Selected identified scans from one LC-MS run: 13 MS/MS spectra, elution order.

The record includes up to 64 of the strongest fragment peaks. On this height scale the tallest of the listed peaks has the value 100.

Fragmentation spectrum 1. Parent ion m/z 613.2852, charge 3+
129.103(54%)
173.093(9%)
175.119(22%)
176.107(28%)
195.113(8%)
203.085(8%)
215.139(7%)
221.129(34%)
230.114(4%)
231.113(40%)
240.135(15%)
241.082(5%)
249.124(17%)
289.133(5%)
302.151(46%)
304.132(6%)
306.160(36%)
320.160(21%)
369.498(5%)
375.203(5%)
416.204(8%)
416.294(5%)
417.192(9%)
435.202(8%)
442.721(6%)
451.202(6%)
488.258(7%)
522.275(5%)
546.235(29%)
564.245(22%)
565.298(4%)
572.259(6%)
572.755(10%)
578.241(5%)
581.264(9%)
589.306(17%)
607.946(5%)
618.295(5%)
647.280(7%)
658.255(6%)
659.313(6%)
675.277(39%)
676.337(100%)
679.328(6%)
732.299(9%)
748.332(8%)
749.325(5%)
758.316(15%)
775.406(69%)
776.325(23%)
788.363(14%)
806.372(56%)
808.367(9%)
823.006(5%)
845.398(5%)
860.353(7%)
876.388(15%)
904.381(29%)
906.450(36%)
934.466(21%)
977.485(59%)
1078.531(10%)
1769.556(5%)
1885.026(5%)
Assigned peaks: 175.119 (y1+ +R); 306.160 (y2+ +M); 435.202 (y3+ +E); 564.245 (y4+ +E); 806.372 (y6+ +EL); 934.466 (y7+ +K); 417.192 (b3+ +RME); 546.235 (b4+ +E); 675.277 (b5+ +E); 776.325 (b6+ +T); 904.381 (b7+ +Q); 581.264 (b9++ +KE); 289.133 (y2-NH3+); 659.313 (y5-H2O+); 788.363 (y6-H2O+); 658.255 (b5-NH3+); 758.316 (b6-H2O+); 572.259 (b9-H2O++); 572.755 (b9-NH3++); 647.280 (a5+); 748.332 (a6+); 876.388 (a7+)
Proposed peptide: RMEEETQKELEEMR
Reliability: very strong, 99%
Chemical formula: C73H124N22O29S2
Error: -0.4 ppm
Share of listed intensity explained: 36%
Cleavages seen: 11 of 13
Neutral mass: 1836.834 Da

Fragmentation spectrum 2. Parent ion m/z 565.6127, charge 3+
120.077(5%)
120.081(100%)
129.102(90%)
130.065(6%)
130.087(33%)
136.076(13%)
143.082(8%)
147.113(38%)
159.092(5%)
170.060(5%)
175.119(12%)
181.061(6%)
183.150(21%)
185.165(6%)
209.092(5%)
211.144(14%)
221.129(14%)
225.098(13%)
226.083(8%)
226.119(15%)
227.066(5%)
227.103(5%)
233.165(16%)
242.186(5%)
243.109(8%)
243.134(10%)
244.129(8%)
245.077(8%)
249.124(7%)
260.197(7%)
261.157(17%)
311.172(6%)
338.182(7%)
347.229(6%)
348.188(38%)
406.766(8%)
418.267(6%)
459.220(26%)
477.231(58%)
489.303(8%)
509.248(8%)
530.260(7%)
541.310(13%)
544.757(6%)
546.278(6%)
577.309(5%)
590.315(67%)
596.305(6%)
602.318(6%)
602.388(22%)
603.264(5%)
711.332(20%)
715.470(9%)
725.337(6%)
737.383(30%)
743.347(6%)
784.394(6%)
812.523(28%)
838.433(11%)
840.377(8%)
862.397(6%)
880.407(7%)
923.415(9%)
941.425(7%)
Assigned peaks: 147.113 (y1+ +K); 261.157 (y2+ +N); 348.188 (y3+ +S); 477.231 (y4+ +E); 590.315 (y5+ +I); 737.383 (y6+ +F); 838.433 (y7+ +T); 243.109 (b2+ +QN); 129.102 (y1-H2O+); 130.087 (y1-NH3+); 244.129 (y2-NH3+); 459.220 (y4-H2O+); 225.098 (b2-H2O+); 226.083 (b2-NH3+); 338.182 (b3-H2O+); 596.305 (b5-NH3+); 711.332 (b6-NH3+); 840.377 (b7-NH3+); 941.425 (b8-NH3+); 221.129 (TF-CO internal); 227.066 (ED-H2O internal); 242.186 (LK internal); 243.134 (IE internal); 245.077 (ED internal); 249.124 (TF internal); 120.081 (Imm-F)
Proposed peptide: QNLKEDETFIESNK
Reliability: very strong, 99%
Chemical formula: C72H115N19O28
Error: +0.2 ppm
Share of listed intensity explained: 66%
Cleavages seen: 8 of 13
Neutral mass: 1693.816 Da

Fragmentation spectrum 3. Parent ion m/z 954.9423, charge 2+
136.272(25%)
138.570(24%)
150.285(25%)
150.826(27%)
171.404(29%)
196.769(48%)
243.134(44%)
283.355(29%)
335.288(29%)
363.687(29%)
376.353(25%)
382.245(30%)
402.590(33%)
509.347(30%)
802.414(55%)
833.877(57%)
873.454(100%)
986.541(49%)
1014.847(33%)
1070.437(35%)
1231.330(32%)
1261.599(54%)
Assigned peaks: 802.414 (y7+); 873.454 (y8+ +A); 986.541 (y9+ +I); 1261.599 (y11+ +C[+57.0215]D); 833.877 (y14++ +FEE); 243.134 (b2+ +IE)
Proposed peptide: IEFEEC[+57.0215]DIAANEANRK
Reliability: strong, 90%
Chemical formula: C79H125N23O30S
Error: +0.9 ppm
Share of listed intensity explained: 43%
Cleavages seen: 5 of 15
Neutral mass: 1907.870 Da

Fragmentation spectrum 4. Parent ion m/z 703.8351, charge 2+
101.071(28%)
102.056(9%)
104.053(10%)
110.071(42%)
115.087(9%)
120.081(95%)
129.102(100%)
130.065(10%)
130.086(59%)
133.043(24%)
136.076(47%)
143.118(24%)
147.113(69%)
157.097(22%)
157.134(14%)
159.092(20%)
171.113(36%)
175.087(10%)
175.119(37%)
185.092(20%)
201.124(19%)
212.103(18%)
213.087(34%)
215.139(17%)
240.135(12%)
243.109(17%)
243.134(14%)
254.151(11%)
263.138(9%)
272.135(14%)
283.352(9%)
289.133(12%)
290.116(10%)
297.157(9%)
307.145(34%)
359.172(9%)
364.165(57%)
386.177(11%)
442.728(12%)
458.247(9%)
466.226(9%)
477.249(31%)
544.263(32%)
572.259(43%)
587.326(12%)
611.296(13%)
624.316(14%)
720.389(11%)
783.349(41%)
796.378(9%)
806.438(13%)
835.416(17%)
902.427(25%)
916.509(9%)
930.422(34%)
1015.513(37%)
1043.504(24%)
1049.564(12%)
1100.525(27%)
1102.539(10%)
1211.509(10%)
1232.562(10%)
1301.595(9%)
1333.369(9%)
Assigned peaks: 147.113 (y1+ +K); 307.145 (y2+ +C[+57.0215]); 364.165 (y3+ +G); 477.249 (y4+ +L); 624.316 (y5+ +F); 835.416 (y7+ +PN); 272.135 (b2+ +RD); 386.177 (b3+ +N); 572.259 (b4+ +W); 783.349 (b6+ +PN); 930.422 (b7+ +F); 1043.504 (b8+ +L); 1100.525 (b9+ +G); 129.102 (y1-H2O+); 130.086 (y1-NH3+); 289.133 (y2-H2O+); 290.116 (y2-NH3+); 1232.562 (y10-H2O+); 544.263 (a4+); 902.427 (a7+); 1015.513 (a8+); 143.118 (LG-CO internal); 171.113 (LG internal); 212.103 (PN internal); 359.172 (PNF internal); 120.081 (Imm-F); 133.043 (Imm-C(cam)); 159.092 (Imm-W)
Proposed peptide: RDNWPNFLGC[+57.0215]K
Reliability: very strong, 99%
Chemical formula: C62H91N19O17S
Error: -0.3 ppm
Share of listed intensity explained: 63%
Cleavages seen: 8 of 10
Neutral mass: 1405.656 Da

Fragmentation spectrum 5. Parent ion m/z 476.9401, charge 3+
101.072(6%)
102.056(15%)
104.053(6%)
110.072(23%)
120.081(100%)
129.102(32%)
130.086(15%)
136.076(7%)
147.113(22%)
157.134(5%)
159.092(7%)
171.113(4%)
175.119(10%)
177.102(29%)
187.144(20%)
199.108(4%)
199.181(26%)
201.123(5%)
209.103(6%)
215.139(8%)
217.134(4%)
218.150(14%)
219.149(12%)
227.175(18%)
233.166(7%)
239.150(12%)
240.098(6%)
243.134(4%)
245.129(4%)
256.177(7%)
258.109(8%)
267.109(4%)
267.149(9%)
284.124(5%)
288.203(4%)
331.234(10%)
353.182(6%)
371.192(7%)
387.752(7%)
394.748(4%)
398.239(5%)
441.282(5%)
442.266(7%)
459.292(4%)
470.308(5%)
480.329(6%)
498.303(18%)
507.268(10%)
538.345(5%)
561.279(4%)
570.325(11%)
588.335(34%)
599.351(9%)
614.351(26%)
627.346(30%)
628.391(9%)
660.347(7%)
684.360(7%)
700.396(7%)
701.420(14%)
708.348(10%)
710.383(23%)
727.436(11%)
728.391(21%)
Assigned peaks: 147.113 (y1+ +K); 218.150 (y2+ +A); 331.234 (y3+ +L); 459.292 (y4+ +Q); 588.335 (y5+ +E); 701.420 (y6+ +L); 256.177 (b2+ +VR); 498.303 (b4+ +LE); 627.346 (b5+ +E); 728.391 (b6+ +T); 129.102 (y1-H2O+); 130.086 (y1-NH3+); 201.123 (y2-NH3+); 441.282 (y4-H2O+); 442.266 (y4-NH3+); 570.325 (y5-H2O+); 239.150 (b2-NH3+); 120.081 (b2-NH3++); 710.383 (b6-H2O+); 470.308 (a4+); 599.351 (a5+); 700.396 (a6+); 187.144 (TL-CO internal); 215.139 (TL internal); 240.098 (EQ-H2O internal); 243.134 (LE internal); 258.109 (EQ internal); 353.182 (LEQ-H2O internal); 371.192 (LEQ internal); 101.072 (Imm-Q); 102.056 (Imm-E)
Proposed peptide: VRLEETLEQLAK
Reliability: very strong, 99%
Chemical formula: C62H109N17O21
Error: +0.1 ppm
Share of listed intensity explained: 62%
Cleavages seen: 9 of 11
Neutral mass: 1427.798 Da

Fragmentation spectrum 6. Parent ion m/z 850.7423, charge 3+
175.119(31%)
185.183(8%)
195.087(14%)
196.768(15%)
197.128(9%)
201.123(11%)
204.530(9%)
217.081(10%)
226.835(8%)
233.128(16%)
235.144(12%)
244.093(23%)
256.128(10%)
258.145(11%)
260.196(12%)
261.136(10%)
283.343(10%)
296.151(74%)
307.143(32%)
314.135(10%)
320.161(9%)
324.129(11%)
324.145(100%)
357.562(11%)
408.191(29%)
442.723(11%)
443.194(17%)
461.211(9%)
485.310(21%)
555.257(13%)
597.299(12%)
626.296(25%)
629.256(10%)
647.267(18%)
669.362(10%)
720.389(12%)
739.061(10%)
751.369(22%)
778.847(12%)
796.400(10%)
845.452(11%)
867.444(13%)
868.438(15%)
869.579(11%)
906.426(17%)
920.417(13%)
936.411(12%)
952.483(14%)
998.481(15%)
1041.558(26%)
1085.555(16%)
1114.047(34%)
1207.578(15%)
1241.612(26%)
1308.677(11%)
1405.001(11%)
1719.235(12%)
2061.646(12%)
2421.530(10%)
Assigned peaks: 307.143 (y2+ +C[+57.0215]K); 408.191 (y3+ +T); 555.257 (y4+ +F); 626.296 (y5+ +A); 796.400 (y7+ +GL); 867.444 (y8+ +A); 952.483 (y17++); 1114.047 (y20++ +HAD); 324.145 (b2+ +HW); 647.267 (b5+ +HAD); 906.426 (b16++); 998.481 (b18++ +LA); 443.194 (b3-H2O+); 629.256 (b5-H2O+); 296.151 (a2+); 217.081 (DT internal); 314.135 (DTP internal); 320.161 (AFT internal); 324.129 (HAD internal)
Proposed peptide: HWHADLRPDDTPLEAGLAFTC[+57.0215]K
Reliability: strong, 90%
Chemical formula: C113H168N32O34S
Error: -2.8 ppm
Share of listed intensity explained: 46%
Cleavages seen: 9 of 21
Neutral mass: 2549.205 Da

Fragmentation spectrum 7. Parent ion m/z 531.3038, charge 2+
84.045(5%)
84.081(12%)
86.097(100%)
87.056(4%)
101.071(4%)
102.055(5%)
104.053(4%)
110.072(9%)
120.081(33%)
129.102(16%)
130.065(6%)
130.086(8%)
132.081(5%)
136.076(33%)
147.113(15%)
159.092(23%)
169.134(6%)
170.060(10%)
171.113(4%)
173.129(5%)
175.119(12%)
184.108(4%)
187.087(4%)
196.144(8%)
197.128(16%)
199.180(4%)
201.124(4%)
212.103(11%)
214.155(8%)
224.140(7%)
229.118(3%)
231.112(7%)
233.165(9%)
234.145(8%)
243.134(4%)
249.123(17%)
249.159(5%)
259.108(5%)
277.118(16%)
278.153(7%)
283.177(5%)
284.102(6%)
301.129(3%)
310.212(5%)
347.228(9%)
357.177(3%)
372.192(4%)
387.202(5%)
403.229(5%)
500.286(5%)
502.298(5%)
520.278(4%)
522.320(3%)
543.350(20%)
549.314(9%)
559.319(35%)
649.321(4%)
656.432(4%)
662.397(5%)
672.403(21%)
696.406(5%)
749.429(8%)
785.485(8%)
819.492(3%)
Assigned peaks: 175.119 (y1+ +R); 403.229 (y3+ +VE); 502.298 (y4+ +V); 559.319 (y5+ +G); 672.403 (y6+ +L); 785.485 (y7+ +I); 277.118 (b2+ +EF); 259.108 (b2-H2O+); 372.192 (b3-H2O+); 102.055 (a1+); 249.123 (a2+); 171.113 (LG internal); 201.124 (VE-CO internal); 229.118 (VE internal); 84.045 (Imm-E-H2O); 86.097 (Imm-L/I); 120.081 (Imm-F)
Proposed peptide: EFILGVVER
Reliability: very strong, 99%
Chemical formula: C49H80N12O14
Error: +1.3 ppm
Share of listed intensity explained: 43%
Cleavages seen: 6 of 8
Neutral mass: 1060.593 Da

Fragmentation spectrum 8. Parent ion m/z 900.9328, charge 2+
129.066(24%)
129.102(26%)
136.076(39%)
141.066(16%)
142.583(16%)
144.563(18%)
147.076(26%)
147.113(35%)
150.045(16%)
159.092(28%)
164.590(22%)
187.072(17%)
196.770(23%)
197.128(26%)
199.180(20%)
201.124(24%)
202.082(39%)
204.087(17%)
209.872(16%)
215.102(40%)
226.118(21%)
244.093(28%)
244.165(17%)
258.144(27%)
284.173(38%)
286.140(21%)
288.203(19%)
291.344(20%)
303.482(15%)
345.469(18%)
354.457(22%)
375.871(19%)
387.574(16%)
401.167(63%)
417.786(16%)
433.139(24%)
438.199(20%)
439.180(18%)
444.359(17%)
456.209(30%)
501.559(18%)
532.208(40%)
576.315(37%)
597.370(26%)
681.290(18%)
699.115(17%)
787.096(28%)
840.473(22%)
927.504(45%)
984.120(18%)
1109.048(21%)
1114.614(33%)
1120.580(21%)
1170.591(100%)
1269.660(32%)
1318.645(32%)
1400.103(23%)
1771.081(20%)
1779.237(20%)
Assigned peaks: 147.113 (y1+ +K); 284.173 (y2+ +H); 597.370 (y5+ +SLL); 840.473 (y7+ +GW); 927.504 (y8+ +S); 1170.591 (y10+ +DQ); 1269.660 (y11+ +V); 187.072 (b2+ +AD); 286.140 (b3+ +V); 401.167 (b4+ +D); 532.208 (b5+ +M); 129.102 (y1-H2O+); 258.144 (a3+); 159.092 (Imm-W)
Proposed peptide: ADVDMVDQSGWSLLHK
Reliability: very strong, 99%
Chemical formula: C78H121N21O26S
Error: -0.1 ppm
Share of listed intensity explained: 34%
Cleavages seen: 10 of 15
Neutral mass: 1799.851 Da

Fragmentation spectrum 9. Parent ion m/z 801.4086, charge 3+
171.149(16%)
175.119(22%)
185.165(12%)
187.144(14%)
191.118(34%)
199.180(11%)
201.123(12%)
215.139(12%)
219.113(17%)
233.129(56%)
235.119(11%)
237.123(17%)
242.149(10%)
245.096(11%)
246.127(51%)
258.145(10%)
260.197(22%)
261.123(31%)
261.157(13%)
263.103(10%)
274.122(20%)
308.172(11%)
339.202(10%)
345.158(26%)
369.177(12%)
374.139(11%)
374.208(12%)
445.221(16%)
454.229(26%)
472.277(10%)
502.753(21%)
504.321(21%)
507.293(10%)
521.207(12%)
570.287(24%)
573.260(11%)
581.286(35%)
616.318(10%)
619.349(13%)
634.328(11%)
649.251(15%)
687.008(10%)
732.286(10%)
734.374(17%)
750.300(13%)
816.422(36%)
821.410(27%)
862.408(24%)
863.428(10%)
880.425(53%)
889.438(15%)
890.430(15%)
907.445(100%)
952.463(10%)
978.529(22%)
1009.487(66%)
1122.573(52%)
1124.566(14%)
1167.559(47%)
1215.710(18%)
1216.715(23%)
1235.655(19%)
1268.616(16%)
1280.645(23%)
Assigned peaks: 260.197 (y2+ +IK); 187.144 (y3++ +L); 504.321 (y4+ +M); 619.349 (y5+ +D); 734.374 (y6+ +D); 821.410 (y7+ +S); 1009.487 (y9+ +TS); 1122.573 (y10+ +L); 1235.655 (y11+ +I); 274.122 (b2+ +C[+57.0215]I); 345.158 (b3+ +A); 581.286 (b5+ +VH); 907.445 (b8+ +PTQ); 454.229 (b8++); 502.753 (b9++ +P); 1167.559 (b10+ +Y); 1280.645 (b11+ +I); 889.438 (b8-H2O+); 445.221 (b8-H2O++); 246.127 (a2+); 215.139 (LT internal); 233.129 (PY-CO internal); 235.119 (HP internal); 261.123 (PY internal); 308.172 (AVH internal); 374.208 (PYI internal)
Proposed peptide: C[+57.0215]IAVHPTQPYILTSSDDMLIK
Reliability: very strong, 99%
Chemical formula: C106H172N26O33S2
Error: +0.8 ppm
Share of listed intensity explained: 56%
Cleavages seen: 14 of 20
Neutral mass: 2401.204 Da

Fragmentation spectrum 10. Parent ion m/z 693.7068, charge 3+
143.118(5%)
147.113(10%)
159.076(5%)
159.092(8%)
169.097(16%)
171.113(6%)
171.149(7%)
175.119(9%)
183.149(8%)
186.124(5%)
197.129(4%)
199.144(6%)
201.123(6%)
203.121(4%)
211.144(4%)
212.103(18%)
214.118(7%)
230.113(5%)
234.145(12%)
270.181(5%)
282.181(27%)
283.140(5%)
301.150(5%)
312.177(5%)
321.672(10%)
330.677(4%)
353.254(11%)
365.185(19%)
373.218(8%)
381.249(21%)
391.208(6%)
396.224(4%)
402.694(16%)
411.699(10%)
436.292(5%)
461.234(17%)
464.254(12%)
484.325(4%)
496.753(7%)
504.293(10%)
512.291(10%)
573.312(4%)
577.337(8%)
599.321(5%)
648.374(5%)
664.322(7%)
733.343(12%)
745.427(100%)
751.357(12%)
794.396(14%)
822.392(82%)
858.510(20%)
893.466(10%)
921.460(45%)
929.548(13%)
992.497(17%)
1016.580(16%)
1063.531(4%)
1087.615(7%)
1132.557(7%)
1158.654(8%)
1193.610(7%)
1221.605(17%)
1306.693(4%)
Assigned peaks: 147.113 (y1+ +K); 234.145 (y2+ +S); 365.185 (y3+ +M); 464.254 (y4+ +V); 577.337 (y5+ +L); 648.374 (y6+ +A); 745.427 (y7+ +P); 373.218 (y7++); 858.510 (y8+ +I); 929.548 (y9+ +A); 1016.580 (y10+ +S); 1087.615 (y11+ +A); 1158.654 (y12+ +A); 391.208 (b3+ +RYA); 504.293 (b4+ +I); 664.322 (b5+ +C[+57.0215]); 751.357 (b6+ +S); 822.392 (b7+ +A); 411.699 (b7++); 921.460 (b8+ +V); 461.234 (b8++); 992.497 (b9+ +A); 496.753 (b9++); 1063.531 (b10+ +A); 1221.605 (b12+ +SA); 733.343 (b6-H2O+); 402.694 (b7-H2O++); 1132.557 (b11-H2O+); 794.396 (a7+); 893.466 (a8+); 1193.610 (a12+); 143.118 (AV-CO internal); 159.076 (SA internal); 169.097 (PA internal); 171.113 (AV internal); 183.149 (IP-CO internal); 211.144 (IP internal); 212.103 (AAS-H2O internal); 230.113 (AAS internal); 282.181 (AIP internal); 301.150 (AASA internal); 381.249 (PALV internal); 512.291 (PALVM internal); 599.321 (PALVMS internal)
Proposed peptide: RYAIC[+57.0215]SAVAASAIPALVMSK
Reliability: very strong, 99%
Chemical formula: C91H155N25O26S2
Error: -1.5 ppm
Share of listed intensity explained: 85%
Cleavages seen: 17 of 19
Neutral mass: 2078.099 Da

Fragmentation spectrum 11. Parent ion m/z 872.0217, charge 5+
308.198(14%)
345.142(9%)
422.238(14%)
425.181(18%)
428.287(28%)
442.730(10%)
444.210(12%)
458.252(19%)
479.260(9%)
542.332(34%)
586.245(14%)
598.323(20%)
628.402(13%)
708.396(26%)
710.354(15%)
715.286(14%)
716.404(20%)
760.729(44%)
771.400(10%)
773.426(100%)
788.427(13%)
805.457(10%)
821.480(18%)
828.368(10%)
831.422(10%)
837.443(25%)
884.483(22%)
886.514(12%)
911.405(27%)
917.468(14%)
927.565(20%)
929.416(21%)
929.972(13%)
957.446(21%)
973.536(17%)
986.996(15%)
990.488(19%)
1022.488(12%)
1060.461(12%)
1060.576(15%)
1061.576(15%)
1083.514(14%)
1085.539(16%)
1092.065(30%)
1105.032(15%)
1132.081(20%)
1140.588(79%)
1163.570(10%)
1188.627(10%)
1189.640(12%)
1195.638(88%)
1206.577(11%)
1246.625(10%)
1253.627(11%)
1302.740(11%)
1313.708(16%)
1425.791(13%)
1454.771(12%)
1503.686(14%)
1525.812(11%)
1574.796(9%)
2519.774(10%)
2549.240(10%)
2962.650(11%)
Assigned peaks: 458.252 (y3+ +WPR); 708.396 (y5+ +HI); 821.480 (y6+ +L); 1195.638 (y9+ +PNY); 598.323 (y9++); 1454.771 (y11+ +MK); 1525.812 (y12+ +A); 929.972 (y15++ +GEF); 986.996 (y16++ +N); 1092.065 (y18++ +PI); 1140.588 (y19++ +P); 760.729 (y19+++); 425.181 (b3+ +FNY); 1132.081 (y19-NH3++); 308.198 (PPI internal); 422.238 (PPIN internal); 479.260 (PPING internal); 586.245 (PHGYM internal); 715.286 (PHGYME internal)
Proposed peptide: FNYSQTYIPHGYMELTMPPINGEFAMKPNYLHIWPR
Reliability: strong, 90%
Chemical formula: C204H291N49O52S3
Error: -1.7 ppm
Share of listed intensity explained: 39%
Cleavages seen: 11 of 35
Neutral mass: 4355.072 Da

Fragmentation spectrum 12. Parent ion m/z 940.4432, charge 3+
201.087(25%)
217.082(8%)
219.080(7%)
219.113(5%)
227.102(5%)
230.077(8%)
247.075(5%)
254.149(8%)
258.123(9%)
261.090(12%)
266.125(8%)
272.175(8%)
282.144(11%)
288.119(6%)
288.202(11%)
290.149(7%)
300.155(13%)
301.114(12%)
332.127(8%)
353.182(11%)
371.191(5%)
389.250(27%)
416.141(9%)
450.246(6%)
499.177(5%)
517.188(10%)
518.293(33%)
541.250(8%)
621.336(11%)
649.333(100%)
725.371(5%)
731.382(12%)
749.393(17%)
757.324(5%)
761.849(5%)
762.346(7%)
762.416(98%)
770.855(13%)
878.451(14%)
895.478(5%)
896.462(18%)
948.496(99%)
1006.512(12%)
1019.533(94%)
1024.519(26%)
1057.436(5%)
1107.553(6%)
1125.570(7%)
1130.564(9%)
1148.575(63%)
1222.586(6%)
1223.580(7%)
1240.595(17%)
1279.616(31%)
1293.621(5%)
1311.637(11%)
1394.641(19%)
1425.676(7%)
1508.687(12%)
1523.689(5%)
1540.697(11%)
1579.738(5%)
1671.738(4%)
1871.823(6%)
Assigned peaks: 288.202 (y2+ +LR); 389.250 (y3+ +T); 518.293 (y4+ +E); 649.333 (y5+ +M); 762.416 (y6+ +I); 948.496 (y7+ +W); 1019.533 (y8+ +A); 1148.575 (y9+ +E); 1279.616 (y10+ +M); 1394.641 (y11+ +D); 1508.687 (y12+ +N); 201.087 (b2+ +EA); 300.155 (b3+ +V); 371.191 (b4+ +A); 621.336 (b6+ +LH); 749.393 (b7+ +Q); 896.462 (b8+ +F); 1024.519 (b9+ +Q); 1125.570 (b10+ +T); 1240.595 (b11+ +D); 1311.637 (b12+ +A); 1425.676 (b13+ +N); 1540.697 (b14+ +D); 770.855 (b14++); 1671.738 (b15+ +M); 1871.823 (b17+ +EA); 1130.564 (y9-H2O+); 282.144 (b3-H2O+); 353.182 (b4-H2O+); 731.382 (b7-H2O+); 878.451 (b8-H2O+); 1006.512 (b9-H2O+); 1107.553 (b10-H2O+); 1222.586 (b11-H2O+); 1293.621 (b12-H2O+); 761.849 (b14-H2O++); 762.346 (b14-NH3++); 217.082 (TD internal); 219.080 (DM-CO internal); 230.077 (ND internal); 247.075 (DM internal); 258.123 (AW internal); 261.090 (ME internal); 266.125 (HQ internal); 288.119 (TDA internal); 301.114 (DAN internal); 332.127 (MEA internal); 416.141 (DAND internal); 450.246 (ALHQ internal); 541.250 (HQFQ internal); 1223.580 (b11-H2O+ 13C)
Proposed peptide: EAVALHQFQTDANDMEAWIMETLR
Reliability: very strong, 99%
Chemical formula: C122H187N33O40S2
Error: +0.8 ppm
Share of listed intensity explained: 93%
Cleavages seen: 20 of 23
Neutral mass: 2818.308 Da

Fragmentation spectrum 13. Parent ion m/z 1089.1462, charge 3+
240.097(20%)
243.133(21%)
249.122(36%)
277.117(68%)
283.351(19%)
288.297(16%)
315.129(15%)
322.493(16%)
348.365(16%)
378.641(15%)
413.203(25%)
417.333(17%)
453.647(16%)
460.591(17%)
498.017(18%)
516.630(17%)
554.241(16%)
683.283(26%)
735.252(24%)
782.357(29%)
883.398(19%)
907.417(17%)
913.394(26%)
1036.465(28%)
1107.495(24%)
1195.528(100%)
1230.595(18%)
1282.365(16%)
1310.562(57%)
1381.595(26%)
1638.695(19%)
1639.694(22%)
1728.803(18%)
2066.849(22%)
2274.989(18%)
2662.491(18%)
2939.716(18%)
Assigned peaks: 554.241 (y4+); 683.283 (y5+ +E); 782.357 (y6+ +V); 913.394 (y7+ +M); 1195.528 (y10+ +PAN); 1310.562 (y11+ +D); 1381.595 (y12+ +A); 1638.695 (y14+ +EQ); 277.117 (b2+ +EF); 249.122 (a2+); 243.133 (IE internal); 315.129 (QAD internal); 413.203 (PSLD internal); 1639.694 (y14+ 13C)
Proposed peptide: EFMPSLDEFFAEAIEQADPANMVEDEYK
Reliability: strong, 90%
Chemical formula: C145H209N31O51S2
Error: +0.4 ppm
Share of listed intensity explained: 53%
Cleavages seen: 9 of 27
Neutral mass: 3264.417 Da

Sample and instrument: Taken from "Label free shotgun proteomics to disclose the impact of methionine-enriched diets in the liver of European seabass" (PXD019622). Source organism: Dicentrarchus labrax. Experimental condition: material: liver; time: 85 days of feeding. The digestion used trypsin. Spectra were acquired on Q Exactive.